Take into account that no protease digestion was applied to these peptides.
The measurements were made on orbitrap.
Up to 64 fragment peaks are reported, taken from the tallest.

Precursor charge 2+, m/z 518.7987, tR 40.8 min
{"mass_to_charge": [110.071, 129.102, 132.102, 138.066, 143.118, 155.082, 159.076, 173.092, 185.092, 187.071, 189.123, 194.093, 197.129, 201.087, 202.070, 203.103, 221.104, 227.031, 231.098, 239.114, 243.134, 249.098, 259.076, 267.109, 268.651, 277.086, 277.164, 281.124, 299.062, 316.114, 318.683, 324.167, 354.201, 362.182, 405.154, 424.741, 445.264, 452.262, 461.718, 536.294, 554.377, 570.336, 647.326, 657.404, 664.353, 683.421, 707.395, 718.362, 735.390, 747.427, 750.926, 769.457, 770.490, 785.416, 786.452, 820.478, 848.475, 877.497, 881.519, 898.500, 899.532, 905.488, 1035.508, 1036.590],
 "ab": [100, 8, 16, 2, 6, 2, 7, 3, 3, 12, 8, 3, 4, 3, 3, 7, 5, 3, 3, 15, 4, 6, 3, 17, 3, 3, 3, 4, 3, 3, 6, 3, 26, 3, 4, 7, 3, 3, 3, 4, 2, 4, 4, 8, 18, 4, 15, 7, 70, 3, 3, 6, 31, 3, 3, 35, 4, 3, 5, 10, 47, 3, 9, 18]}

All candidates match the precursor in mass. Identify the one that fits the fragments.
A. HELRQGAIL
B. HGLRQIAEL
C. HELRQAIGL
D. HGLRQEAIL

Select C (HELRQAIGL). The b and y ions that match come to 9 for A, 4 for B, 13 for C and 4 for D.

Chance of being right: 99%
Ions assigned: 110.07 [imm H], 735.39 [b6], 899.53 [y8], 820.48 [a7], 770.49 [y7], 1036.59 [parent], 664.35 [b5], 267.11 [b2], 132.10 [y1], 707.40 [a6], 239.11 [a2], 657.40 [y6], 189.12 [y2], 424.74 [b7++], 718.36 [b6-NH3], 249.10 [b2-H2O], 881.52 [y8-H2O], 536.29 [b4], 848.48 [b7], 243.13 [internal EL], 647.33 [b5-NH3], 268.65 [b4++], 324.17 [b5-NH3++], 905.49 [b8], 877.50 [a8], 362.18 [b3-H2O]